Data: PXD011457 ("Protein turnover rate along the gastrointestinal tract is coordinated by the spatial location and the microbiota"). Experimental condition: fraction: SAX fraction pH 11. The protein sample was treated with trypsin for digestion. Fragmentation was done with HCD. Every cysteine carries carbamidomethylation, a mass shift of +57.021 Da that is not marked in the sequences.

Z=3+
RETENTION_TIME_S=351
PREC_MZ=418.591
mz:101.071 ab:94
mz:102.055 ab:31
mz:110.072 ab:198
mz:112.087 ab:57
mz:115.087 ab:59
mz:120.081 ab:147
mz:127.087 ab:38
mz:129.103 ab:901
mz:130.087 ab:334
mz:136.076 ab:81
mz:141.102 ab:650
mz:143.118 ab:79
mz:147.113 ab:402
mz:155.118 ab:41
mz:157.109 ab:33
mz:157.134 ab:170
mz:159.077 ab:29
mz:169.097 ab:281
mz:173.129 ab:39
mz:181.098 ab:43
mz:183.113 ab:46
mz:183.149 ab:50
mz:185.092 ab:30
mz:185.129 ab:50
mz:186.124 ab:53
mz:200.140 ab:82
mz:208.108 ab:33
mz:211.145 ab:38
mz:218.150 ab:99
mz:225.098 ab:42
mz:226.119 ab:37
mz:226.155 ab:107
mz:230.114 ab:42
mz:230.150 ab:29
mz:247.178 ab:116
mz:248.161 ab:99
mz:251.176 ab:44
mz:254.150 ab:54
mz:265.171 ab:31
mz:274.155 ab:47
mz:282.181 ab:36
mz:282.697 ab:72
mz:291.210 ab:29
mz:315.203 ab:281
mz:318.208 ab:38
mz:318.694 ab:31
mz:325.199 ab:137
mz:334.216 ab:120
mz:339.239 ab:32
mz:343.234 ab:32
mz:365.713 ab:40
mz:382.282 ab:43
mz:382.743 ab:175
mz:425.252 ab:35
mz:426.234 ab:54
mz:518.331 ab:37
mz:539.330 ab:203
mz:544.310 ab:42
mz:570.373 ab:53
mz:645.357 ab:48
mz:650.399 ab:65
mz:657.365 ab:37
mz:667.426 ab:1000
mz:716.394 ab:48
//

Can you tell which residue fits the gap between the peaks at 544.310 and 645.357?
The spacing of 101.047 matches threonine (T), whose residue mass is 101.048.

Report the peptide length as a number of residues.
Length: 12 residues.

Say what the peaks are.
y1 (147.113), y2 (218.150), y3 (315.203), y5 (544.310), y6 (645.357), y7 (716.394), b2 (200.140), y1-H2O (129.103), y1-NH3 (130.087), y4-H2O (425.252), y4-NH3 (426.234), b2-NH3 (183.113), Imm-Q (101.071)

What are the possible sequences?
KAKPLATTQPAK
Estimated confidence: secure, 99%

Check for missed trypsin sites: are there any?
1 in total, after K1.

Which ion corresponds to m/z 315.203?
m/z 315.203 is assigned as y3, that is, the last 3 residues (PAK), charge 1+.

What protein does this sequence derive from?
Microtubule-associated protein 4 (Map4, P27546), residues 671 to 682.

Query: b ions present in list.
b2.